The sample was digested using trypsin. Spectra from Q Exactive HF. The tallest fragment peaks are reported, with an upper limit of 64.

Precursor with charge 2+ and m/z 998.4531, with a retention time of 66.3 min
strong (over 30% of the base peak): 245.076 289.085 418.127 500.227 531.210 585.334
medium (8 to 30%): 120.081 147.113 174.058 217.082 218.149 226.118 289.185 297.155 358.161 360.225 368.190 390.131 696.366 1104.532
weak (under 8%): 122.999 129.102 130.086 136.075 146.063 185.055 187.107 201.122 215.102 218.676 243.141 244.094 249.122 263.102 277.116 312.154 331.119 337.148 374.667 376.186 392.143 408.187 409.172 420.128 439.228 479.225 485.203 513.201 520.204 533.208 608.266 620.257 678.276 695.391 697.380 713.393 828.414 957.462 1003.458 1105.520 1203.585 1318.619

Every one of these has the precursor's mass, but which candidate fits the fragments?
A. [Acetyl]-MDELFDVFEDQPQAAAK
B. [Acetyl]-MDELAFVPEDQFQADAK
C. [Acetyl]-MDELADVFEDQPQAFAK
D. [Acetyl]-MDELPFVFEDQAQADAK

Answer: A

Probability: 99%
Annotation: 147.11 (y1+), 218.15 (y2+), 289.19 (y3+), 360.23 (y4+), 585.33 (y6+), 713.39 (y7+), 828.41 (y8+), 957.46 (y9+), 1104.53 (y10+), 1203.59 (y11+), 1318.62 (y12+), 174.06 (b1+), 289.09 (b2+), 418.13 (b3+), 531.21 (b4+), 678.28 (b5+), 129.10 (y1-H2O+), 130.09 (y1-NH3+), 201.12 (y2-NH3+), 696.37 (y7-NH3+), 513.20 (b4-H2O+), 146.06 (a1+), 390.13 (a3+), 187.11 (int(DV-CO)), 215.10 (int(DV)), 217.08 (int(DE-CO)), 226.12 (int(QP)), 244.09 (int(DQ)), 245.08 (int(DE)), 249.12 (int(FE-CO)), 263.10 (int(FD)), 277.12 (int(FE)), 297.16 (int(PQA)), 358.16 (int(DEL)), 368.19 (int(PQAA)), 376.19 (int(LFD)), 392.14 (int(FED)), 439.23 (int(PQAAA)), 520.20 (int(FEDQ)), 120.08 (immonium F)